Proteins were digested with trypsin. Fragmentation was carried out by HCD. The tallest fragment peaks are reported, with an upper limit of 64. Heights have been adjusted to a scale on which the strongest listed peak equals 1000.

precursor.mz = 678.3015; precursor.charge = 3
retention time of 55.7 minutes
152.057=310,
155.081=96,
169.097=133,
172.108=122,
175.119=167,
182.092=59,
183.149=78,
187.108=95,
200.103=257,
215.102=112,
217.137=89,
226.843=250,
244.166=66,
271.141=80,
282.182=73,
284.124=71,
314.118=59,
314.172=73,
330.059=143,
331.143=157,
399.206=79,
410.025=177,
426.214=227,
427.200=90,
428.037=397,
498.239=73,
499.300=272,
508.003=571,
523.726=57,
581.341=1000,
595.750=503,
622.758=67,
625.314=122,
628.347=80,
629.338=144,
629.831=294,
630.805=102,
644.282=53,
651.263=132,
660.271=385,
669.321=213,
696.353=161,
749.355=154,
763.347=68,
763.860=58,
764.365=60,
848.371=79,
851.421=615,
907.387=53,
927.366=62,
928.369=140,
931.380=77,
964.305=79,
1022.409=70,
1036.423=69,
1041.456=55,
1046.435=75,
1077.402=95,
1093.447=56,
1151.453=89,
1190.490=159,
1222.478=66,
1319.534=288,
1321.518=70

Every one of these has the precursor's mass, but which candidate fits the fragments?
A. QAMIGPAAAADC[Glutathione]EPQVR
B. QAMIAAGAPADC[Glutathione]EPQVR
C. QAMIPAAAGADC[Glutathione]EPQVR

B.

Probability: 90%
Peak assignments:
| m/z | ion |
|---|---|
| 172.108 | a2+ |
| 175.119 | y1+ |
| 182.092 | b2-H2O+ |
| 200.103 | b2+ |
| 271.141 | internal AAGA |
| 284.124 | internal PAD |
| 314.118 | b3-NH3+ |
| 331.143 | b3+ |
| 426.214 | b4-H2O+ |
| 427.200 | b4-NH3+ |
| 498.239 | b5-NH3+ |
| 499.300 | y4+ |
| 625.314 | b7-H2O+ |
| 628.347 | y5+ |
| 651.263 | y9-H2O++ |
| 660.271 | y9++ |
| 696.353 | b8-H2O+ |
| 1036.423 | y6+ |
| 1151.453 | y7+ |
| 1222.478 | y8+ |
| 1319.534 | y9+ |